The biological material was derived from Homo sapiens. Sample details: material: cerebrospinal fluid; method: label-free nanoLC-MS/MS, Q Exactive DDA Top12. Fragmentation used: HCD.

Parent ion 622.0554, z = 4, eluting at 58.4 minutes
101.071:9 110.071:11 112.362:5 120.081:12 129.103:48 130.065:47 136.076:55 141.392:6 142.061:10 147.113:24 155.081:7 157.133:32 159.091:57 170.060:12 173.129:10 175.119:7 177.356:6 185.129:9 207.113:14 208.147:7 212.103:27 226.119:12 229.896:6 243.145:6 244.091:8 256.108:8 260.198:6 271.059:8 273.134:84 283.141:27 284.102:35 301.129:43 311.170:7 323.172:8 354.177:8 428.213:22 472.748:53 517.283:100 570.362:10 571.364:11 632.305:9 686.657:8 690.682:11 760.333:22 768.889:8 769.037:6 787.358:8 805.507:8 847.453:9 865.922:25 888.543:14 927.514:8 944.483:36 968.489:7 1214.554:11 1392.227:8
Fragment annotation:
147.113	y1
260.198	y2
517.283	y4
632.305	y5
944.483	y8
472.748	y8 2+
865.922	y15 2+
690.682	y18 3+
301.129	b2
129.103	y1-H2O
284.102	b2-NH3
273.134	a2
157.133	int(AL-CO)
185.129	int(AL)
212.103	int(NP)
243.145	int(NK)
244.091	int(DQ)
428.213	int(DQAL)
101.071	imm(Q)
120.081	imm(F)
159.091	imm(W)
Interpretation: NWNPNKPFDQALDPSKDPC(cam)LK selected as M+1 (prob. 0.90)
Formula: C110H166N30O34S
Monoisotopic mass: 2483.1903 Da
Explained intensity: 61%
Bonds covered: 8 of 20
Protein: Testican-1 (SPOCK1, Q08629)
Residues: 68-88
Taxon: Homo sapiens
Observed mass: 2484.192 Da (M+1 peak)
Order not fixed by the main ion series: N1-W2, P4-K6, P7-D13, P14-K16, P18-C19